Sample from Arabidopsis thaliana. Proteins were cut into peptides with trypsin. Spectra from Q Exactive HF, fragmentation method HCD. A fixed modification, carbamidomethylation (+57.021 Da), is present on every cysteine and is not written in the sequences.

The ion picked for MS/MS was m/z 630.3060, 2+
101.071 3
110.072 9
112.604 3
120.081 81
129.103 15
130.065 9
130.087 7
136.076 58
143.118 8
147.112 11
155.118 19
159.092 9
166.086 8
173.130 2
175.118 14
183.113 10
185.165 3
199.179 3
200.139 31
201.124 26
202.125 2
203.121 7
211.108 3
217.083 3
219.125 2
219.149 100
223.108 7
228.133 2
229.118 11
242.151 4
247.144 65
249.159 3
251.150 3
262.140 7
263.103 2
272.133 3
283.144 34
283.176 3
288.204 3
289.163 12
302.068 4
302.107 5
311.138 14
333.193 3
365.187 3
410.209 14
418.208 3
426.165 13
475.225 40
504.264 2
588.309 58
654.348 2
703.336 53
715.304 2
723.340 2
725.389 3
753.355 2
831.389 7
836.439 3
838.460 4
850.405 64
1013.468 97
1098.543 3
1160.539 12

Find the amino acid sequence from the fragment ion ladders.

The neutral mass calculated from the precursor m/z 630.3060 and charge 2+ is 1258.597 Da.

Reading the y ions from the C-terminus, with water plus a proton (19.018) as the start:
y1 175.118: +156.100 = R
y2 289.163: +114.045 = N
y3 418.208: +129.045 = E
y4 475.225: +57.017 = G
y5 588.309: +113.084 = L/I
y6 703.336: +115.027 = D
y7 850.405: +147.069 = F
y8 1013.468: +163.063 = Y
y9 1160.539: +147.071 = F
From the final y ion to the whole peptide (MH+): 99.07 = V

Start at 1.007 (a proton) and follow the b series from the N-terminus:
b2 247.144: +246.137 = tentatively F + V, order unknown
b3 410.209: +163.065 = Y

With a calculated mass of 1258.598 Da, VFYFDIGENR is the matched peptide. Caveat: nothing in these steps tells L from I.

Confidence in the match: firm
Identified fragments: 120.081 [immonium F] | 136.076 [immonium Y] | 175.118 [y1] | 201.124 [int DI-CO] | 202.125 [int DI-CO 13C] | 219.149 [a2] | 229.118 [int DI] | 247.144 [b2] | 263.103 [int FD] | 272.133 [y2-NH3] | 283.144 [int FY-CO] | 289.163 [y2] | 311.138 [int FY] | 410.209 [b3] | 418.208 [y3] | 426.165 [int YFD] | 475.225 [y4] | 588.309 [y5] | 703.336 [y6] | 850.405 [y7] | 1013.468 [y8] | 1160.539 [y9]